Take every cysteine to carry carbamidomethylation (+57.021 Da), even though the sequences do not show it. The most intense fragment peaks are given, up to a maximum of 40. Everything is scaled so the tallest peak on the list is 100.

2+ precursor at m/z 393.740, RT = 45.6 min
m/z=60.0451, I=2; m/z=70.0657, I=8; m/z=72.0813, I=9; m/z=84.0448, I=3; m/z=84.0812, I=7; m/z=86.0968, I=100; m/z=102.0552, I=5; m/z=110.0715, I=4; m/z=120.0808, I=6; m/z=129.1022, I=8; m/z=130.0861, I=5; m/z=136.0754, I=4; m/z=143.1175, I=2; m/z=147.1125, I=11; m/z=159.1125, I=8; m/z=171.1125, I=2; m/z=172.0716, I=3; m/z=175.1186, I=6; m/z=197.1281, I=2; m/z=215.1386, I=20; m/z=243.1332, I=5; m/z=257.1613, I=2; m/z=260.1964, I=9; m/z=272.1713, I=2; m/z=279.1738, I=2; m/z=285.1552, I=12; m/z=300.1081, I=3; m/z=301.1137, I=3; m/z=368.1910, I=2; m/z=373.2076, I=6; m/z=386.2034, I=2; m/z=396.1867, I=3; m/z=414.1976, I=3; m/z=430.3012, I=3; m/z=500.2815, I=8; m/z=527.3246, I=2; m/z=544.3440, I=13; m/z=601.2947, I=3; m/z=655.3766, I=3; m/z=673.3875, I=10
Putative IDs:
* LENGLIK	0.65
* IENGLLK	0.30
I/L variants: identical fragment masses.
Precursor neutral mass: 785.465 Da
Explained peaks (top candidate):
m/z 147.1125: y1+
m/z 260.1964: y2+
m/z 430.3012: y4+
m/z 544.3440: y5+
m/z 673.3875: y6+
m/z 243.1332: b2+
m/z 414.1976: b4+
m/z 129.1022: y1-H2O+
m/z 130.0861: y1-NH3+
m/z 655.3766: y6-H2O+
m/z 396.1867: b4-H2O+
m/z 215.1386: a2+
m/z 386.2034: a4+
m/z 143.1175: internal-GL-CO
m/z 171.1125: internal-GL
m/z 172.0716: internal-NG
m/z 285.1552: internal-NGL
m/z 301.1137: internal-ENG
m/z 84.0448: imm. E-H2O
m/z 84.0812: imm. K-NH3
m/z 86.0968: imm. L/I
m/z 102.0552: imm. E

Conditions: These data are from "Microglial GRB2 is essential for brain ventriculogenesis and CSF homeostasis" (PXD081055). Organism(s): Mus musculus. Proteins were subjected to digestion with trypsin. Acquisition details: instrument Q Exactive Plus, fragmentation HCD.